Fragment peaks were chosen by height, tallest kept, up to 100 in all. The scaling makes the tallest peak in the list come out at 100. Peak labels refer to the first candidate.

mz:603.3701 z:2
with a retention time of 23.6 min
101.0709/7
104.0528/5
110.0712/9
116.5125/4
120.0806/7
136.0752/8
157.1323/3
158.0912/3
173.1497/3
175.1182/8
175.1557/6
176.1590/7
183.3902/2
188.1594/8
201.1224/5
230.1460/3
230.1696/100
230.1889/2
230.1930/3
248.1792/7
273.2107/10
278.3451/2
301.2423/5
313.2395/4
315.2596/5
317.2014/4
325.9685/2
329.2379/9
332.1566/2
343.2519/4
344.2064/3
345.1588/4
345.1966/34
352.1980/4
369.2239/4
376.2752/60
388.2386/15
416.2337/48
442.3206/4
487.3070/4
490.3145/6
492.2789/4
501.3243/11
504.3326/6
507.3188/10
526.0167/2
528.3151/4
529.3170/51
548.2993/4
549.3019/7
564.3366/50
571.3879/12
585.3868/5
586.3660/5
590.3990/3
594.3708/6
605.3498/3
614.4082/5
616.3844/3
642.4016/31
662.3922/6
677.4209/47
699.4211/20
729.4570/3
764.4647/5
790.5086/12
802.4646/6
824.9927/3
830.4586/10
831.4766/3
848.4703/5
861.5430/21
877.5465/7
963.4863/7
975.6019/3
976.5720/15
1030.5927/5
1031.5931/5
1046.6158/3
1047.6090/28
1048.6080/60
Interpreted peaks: 376.2752 [y1], 507.3188 [y2], 564.3366 [y3], 677.4209 [y4], 790.5086 [y5], 861.5430 [y6], 345.1966 [b1], 416.2337 [b2], 529.3170 [b3], 642.4016 [b4], 699.4211 [b5], 830.4586 [b6], 317.2014 [a1], 388.2386 [a2], 501.3243 [a3], 614.4082 [a4], 802.4646 [a6], 104.0528 [imm(M)], 230.1696 [cleaved tag]
Candidate sequences:
1) (tmt)-DAILGMK(tmt) (confident, 99%)
Molecular formula: C48[13C]8H98N10[15N]2O14S
Theoretical neutral mass: 1204.7255 Da
Share of listed intensity explained: 58%
Protein match: Nuclear GTPase, germinal center associated (NUGGC, A0A1L1RPC1)
Residues: 374-380
Taxon: Gallus gallus
Order taken from the database: none

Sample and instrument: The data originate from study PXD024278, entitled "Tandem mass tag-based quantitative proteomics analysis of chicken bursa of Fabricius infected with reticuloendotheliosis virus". Derived from Gallus gallus. The study examines how reticuloendotheliosis virus infection changes the proteome of the chicken bursa of Fabricius over time. Uninfected control chickens were compared with chickens 7, 14, 21 and 28 days after intraperitoneal infection, three chickens per group, using TMT labelling with all groups pooled in each multiplexed set. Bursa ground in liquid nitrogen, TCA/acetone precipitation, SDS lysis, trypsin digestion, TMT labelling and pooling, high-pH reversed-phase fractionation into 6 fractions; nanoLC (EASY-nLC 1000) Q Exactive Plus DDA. Conditions of this sample: strain: specific-pathogen-free chicken; material: bursa of Fabricius; fraction: 5. Enzyme: trypsin. Data were collected with HCD fragmentation on Q Exactive Plus.